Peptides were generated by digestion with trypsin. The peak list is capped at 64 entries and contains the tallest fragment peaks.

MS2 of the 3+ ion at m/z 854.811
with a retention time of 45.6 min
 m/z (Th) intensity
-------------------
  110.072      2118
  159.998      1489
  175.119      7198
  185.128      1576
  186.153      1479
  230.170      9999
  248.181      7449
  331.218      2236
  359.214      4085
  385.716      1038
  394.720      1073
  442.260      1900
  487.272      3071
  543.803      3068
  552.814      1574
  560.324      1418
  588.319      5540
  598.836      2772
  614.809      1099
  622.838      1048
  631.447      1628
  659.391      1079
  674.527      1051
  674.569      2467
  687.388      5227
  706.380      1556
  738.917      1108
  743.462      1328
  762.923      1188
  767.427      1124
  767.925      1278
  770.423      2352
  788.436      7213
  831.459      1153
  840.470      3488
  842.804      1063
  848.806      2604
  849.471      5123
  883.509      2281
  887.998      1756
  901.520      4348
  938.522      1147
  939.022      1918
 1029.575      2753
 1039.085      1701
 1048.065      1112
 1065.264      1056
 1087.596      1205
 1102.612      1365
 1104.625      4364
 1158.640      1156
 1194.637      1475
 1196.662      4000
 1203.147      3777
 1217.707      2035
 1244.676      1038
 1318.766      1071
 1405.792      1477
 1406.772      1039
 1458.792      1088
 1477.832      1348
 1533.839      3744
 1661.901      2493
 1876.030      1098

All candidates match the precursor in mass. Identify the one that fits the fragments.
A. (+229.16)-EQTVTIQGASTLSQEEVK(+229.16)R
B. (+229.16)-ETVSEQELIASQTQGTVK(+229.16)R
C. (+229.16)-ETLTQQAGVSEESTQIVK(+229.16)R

A
How many b and y ions match? 25 for A, 5 for B and 8 for C.

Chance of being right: 99%
Peaks accounted for: 175.12 [y1], 230.17 [whole tag], 331.22 [a1], 359.21 [b1], 487.27 [b2], 543.80 [y7-H2O++], 552.81 [y7++], 560.32 [a3], 588.32 [b3], 631.45 [y3], 659.39 [a4], 687.39 [b4], 738.92 [y11++], 743.46 [y4-NH3], 767.43 [y12++], 767.93 [y12++ iso1], 770.42 [b5-H2O], 788.44 [b5], 831.46 [y13++], 848.81 [precursor-H2O+++], 883.51 [b6-H2O], 888.00 [y14++], 901.52 [b6], 938.52 [y15++], 939.02 [y15++ iso1], 1029.58 [b7], 1087.60 [y7-NH3], 1102.61 [y18++], 1104.63 [y7], 1217.71 [y8], 1244.68 [b10], 1318.77 [y9], 1405.79 [y10], 1458.79 [b12], 1533.84 [y12], 1661.90 [y13], 1876.03 [y15]